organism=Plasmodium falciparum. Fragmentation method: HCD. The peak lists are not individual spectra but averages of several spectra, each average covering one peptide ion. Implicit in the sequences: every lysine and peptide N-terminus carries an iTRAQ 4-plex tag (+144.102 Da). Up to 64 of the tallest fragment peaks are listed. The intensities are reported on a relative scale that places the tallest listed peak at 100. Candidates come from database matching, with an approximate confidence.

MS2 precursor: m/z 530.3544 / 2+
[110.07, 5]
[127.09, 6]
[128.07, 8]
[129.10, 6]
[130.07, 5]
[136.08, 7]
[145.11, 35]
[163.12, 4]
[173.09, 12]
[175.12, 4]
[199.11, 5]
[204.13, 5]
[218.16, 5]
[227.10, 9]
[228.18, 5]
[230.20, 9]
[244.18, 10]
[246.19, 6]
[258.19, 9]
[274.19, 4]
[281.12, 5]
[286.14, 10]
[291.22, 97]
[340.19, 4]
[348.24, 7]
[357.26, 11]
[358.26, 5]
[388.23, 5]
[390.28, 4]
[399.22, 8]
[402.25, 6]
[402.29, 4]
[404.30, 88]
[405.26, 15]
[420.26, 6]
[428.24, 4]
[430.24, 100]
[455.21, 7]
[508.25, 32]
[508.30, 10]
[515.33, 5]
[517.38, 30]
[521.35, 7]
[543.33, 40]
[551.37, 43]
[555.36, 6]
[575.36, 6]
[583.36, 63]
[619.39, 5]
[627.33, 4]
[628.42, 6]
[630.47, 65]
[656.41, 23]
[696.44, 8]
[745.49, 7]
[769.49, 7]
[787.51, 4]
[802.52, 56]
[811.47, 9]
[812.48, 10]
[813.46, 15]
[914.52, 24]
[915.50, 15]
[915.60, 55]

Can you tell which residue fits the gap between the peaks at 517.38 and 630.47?
gap=113.09; residue=leucine or isoleucine (L/I); residue mass=113.08

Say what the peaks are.
intact tag 145.11; a1+ 230.20; b1+ 258.19; y1-NH3+ 274.19; int(GDL) 286.14; y1+ 291.22; int(GDLI) 399.22; a3+ 402.25; y2+ 404.30; b3+ 430.24; a4+ 515.33; y3+ 517.38; p-H2O++ 521.35; b4+ 543.33; a5+ 628.42; y4+ 630.47; b5+ 656.41; y5+ 745.49; b6+ 769.49; y6+ 802.52

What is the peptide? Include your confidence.
* IGDLILK | secure

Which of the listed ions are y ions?
y1, y2, y3, y4, y5 and y6.

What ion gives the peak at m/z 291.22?
m/z 291.22 is due to y1+, that is, the last residue (K), charge 1+.

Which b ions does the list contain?
b1, b3, b4, b5 and b6.